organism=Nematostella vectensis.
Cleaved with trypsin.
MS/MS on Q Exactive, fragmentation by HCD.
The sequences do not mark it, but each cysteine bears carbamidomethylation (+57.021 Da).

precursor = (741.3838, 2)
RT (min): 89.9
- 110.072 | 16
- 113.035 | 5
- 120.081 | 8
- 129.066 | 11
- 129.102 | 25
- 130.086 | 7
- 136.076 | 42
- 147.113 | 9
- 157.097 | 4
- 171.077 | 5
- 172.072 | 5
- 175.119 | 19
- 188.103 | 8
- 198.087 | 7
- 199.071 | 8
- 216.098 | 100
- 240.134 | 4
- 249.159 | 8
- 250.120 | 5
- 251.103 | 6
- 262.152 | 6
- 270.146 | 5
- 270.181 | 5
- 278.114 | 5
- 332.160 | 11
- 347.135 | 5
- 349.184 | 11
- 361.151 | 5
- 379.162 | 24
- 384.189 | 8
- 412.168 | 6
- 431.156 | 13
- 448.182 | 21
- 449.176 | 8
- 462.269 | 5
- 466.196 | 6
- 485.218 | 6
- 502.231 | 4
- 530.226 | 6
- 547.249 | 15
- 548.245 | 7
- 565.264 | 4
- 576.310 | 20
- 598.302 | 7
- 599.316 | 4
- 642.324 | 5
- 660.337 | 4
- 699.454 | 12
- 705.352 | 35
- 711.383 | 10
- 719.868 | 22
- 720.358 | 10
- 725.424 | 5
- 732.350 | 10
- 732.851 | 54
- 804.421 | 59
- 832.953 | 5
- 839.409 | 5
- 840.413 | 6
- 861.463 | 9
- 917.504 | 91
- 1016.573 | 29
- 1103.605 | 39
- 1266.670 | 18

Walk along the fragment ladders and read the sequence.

The neutral mass calculated from the precursor m/z 741.3838 and charge 2+ is 1480.753 Da.

The y ladder begins at 19.018 (water plus a proton) and is read from the C-terminus:
y1 175.119: +156.101 = R
y2 262.152: +87.033 = S
y3 349.184: +87.032 = S
y4 462.269: +113.085 = L/I
y5 576.310: +114.041 = N
y6 705.352: +129.042 = E
y7 804.421: +99.069 = V
y8 917.504: +113.083 = L/I
y9 1016.573: +99.069 = V
y10 1103.605: +87.032 = S
y11 1266.670: +163.065 = Y
Mass difference, last y ion to MH+: 215.09 = a gap, perhaps N + T, or Q + S

The b series goes from the N-terminus, and its starting value is a proton (1.007):
b2 216.098: +215.091 = a gap, perhaps N + T, or Q + S
b3 379.162: +163.064 = Y
b4 466.196: +87.034 = S
b5 565.264: +99.068 = V

From these steps alone: [215.091 Da]YSVLVENLSSR. Leu and Ile weigh the same, so both are written L.

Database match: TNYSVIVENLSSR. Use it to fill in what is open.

TN accounts for the 215.091 gap (calc. 215.091).
Total: 1480.752 Da calculated, 1480.753 Da from the precursor.

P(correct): 0.99
Annotation: b2 at 216.098; y8 at 917.504; y7 at 804.421; immonium Y at 136.076; y10 at 1103.605; y6 at 705.352; y9 at 1016.573; b3 at 379.162; b4-H2O at 448.182; y5 at 576.310; y1 at 175.119; y11 at 1266.670; b5-H2O at 547.249; y3 at 349.184; y3-NH3 at 332.160; a2 at 188.103; b2-NH3 at 199.071; b2-H2O at 198.087; YS internal at 251.103; b4 at 466.196; y2 at 262.152; NY internal at 278.114; y4 at 462.269; b3-H2O at 361.151; NY-CO internal at 250.120; b5 at 565.264; b6-H2O at 660.337